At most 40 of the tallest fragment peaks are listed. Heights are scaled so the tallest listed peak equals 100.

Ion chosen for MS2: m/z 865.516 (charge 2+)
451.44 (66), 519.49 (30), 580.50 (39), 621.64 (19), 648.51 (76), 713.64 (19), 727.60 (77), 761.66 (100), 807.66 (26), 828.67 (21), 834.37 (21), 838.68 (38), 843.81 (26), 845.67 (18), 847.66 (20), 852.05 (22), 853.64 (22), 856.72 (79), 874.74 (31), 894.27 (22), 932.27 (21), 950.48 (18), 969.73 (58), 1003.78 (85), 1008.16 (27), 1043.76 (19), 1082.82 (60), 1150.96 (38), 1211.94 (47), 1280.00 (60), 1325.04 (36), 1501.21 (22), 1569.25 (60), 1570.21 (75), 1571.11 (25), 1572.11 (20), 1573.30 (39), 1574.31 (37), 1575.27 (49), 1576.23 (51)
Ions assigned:
- y1 +K(tmtpro), 451.44
- y2 +E, 580.50
- y3 +F, 727.60
- y5 +IE, 969.73
- y6 +L, 1082.82
- y7 +E, 1211.94
- y8 +I, 1325.04
- b2 +(tmtpro)-TI, 519.49
- b3 +E, 648.51
- b4 +L, 761.66
- b5 +I, 874.74
- b6 +E, 1003.78
- b7 +F, 1150.96
- b8 +E, 1280.00
Shortlist: {"(tmtpro)-TIELIEFEK(tmtpro)": "99%"}
Chemical formula: C68[13C]14H134N12[15N]4O23; Monoisotopic mass: 1729.0159 Da; Bonds covered: 8 of 8; From protein: DNA-directed RNA polymerase III subunit RPC2 (POLR3B, Q9NW08); Residues: 724-732; Taxon: Homo sapiens; Order taken from the database: none

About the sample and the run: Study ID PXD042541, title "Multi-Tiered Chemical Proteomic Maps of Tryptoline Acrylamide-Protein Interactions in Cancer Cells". Sample species: Homo sapiens. Recorded for this sample: strain: Ramos; material: cells. Digestion enzyme: trypsin. Fragmentation | CID. Fragments were measured at unit resolution, so match them within 0.5 m/z.